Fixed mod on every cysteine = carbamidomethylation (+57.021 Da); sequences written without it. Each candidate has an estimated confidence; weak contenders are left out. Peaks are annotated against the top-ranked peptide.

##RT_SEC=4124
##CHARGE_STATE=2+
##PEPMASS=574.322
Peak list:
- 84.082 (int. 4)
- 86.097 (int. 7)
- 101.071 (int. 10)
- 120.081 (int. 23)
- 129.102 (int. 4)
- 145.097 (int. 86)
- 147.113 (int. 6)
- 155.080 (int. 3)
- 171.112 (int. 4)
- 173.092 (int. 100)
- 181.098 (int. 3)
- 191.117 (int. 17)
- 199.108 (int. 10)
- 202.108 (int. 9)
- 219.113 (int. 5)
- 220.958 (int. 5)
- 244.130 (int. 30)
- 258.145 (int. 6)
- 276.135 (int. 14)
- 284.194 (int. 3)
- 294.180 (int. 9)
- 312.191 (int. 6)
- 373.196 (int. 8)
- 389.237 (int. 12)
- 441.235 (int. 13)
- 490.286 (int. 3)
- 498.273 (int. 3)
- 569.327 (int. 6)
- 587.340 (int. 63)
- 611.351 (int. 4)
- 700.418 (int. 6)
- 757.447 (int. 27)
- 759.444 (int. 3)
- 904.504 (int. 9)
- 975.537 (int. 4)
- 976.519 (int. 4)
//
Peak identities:
84.082  K-NH3 immonium
86.097  L/I immonium
120.081  F immonium
129.102  y1-H2O
145.097  a2
147.113  y1
155.080  b2-H2O
171.112  int. GL
173.092  b2
181.098  int. PT-H2O
191.117  int. AF-CO
199.108  int. PT
219.113  int. AF
244.130  b3
258.145  y2-H2O
276.135  int. AFG
294.180  int. LPT-H2O
312.191  int. LPT
389.237  y3
441.235  int. PTLE
490.286  y4
569.327  y5-H2O
587.340  y5
700.418  y6
757.447  y7
904.504  y8
975.537  y9
ID: TAAFGLPTLEK [0.99]
Modified residues: none
Formula: C53H86N12O16
Share of listed intensity explained: 91%
Organism: Streptococcus pneumoniae
Residues whose order the peaks leave open: T1-A2, L9-E10

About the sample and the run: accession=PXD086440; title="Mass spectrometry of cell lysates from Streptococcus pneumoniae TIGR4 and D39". The study covers Streptococcus pneumoniae TIGR4 and Streptococcus pneumoniae D39. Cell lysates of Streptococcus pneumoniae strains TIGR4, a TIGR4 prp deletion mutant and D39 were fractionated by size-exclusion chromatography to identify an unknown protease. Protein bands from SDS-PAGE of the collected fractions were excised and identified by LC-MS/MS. Filtered lysates separated on Superdex 75 SEC; fractions 4-5 concentrated (10 kDa cutoff), run on 12% SDS-PAGE, Coomassie-stained bands excised and trypsin-digested; LC-MS/MS on Q Exactive HF. Digestion protease: trypsin. Analysis was carried out on Q Exactive HF.